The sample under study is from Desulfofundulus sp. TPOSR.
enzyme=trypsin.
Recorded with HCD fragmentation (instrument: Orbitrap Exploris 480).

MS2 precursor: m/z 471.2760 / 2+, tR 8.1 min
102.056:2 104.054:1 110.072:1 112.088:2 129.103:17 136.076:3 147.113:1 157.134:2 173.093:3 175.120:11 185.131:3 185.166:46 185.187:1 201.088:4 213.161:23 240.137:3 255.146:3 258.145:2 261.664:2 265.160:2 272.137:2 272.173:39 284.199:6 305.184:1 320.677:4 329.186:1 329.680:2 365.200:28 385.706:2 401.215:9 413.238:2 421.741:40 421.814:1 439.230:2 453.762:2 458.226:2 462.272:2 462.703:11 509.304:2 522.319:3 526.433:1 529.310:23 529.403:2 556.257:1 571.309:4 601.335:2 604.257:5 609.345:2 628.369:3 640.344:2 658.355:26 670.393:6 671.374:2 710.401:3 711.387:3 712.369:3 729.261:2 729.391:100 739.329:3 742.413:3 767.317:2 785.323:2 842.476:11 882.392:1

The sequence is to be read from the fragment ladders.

Neutral mass 940.537 Da (precursor m/z 471.2760, 2+).

y series | from C-terminus | start H2O + H+ (19.018):
y1 175.120: +156.102 = R
y2 272.173: +97.053 = P
y3 401.215: +129.042 = E
y4 529.310: +128.095 = K
y5 658.355: +129.045 = E
y6 729.391: +71.036 = A
y7 842.476: +113.085 = L/I
The whole peptide (MH+) lies 99.07 above the last y ion, matching V

Reading the b ions from the N-terminus, with a proton (1.007) as the start:
b2 213.161: +212.154 = a gap, perhaps L/I + V
b3 284.199: +71.038 = A
b4 413.238: +129.039 = E

The sequence assigned to this spectrum is VLAEKEPR, and its computed mass is 940.534 Da. Note that the steps do not separate L from I.

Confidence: 99%
Annotated peaks: 729.391 y(6), 185.166 a(2), 421.741 y(7)^2, 272.173 y(2), 365.200 y(6)^2, 658.355 y(5), 213.161 b(2), 529.310 y(4), 175.120 y(1), 842.476 y(7), 401.215 y(3), 284.199 b(3), 201.088 internal-AE, 320.677 y(5)-H2O^2, 240.137 internal-EK-H2O, 711.387 y(6)-H2O, 173.093 internal-AE-CO, 185.131 internal-LA, 712.369 y(6)-NH3, 255.146 y(2)-NH3, 458.226 internal-AEKE, 157.134 internal-LA-CO, 112.088 imm R-NH3, 265.160 y(4)^2, 329.680 y(5)^2, 258.145 internal-EK, 413.238 b(4), 640.344 y(5)-H2O, 462.272 parent-H2O^2, 102.056 imm E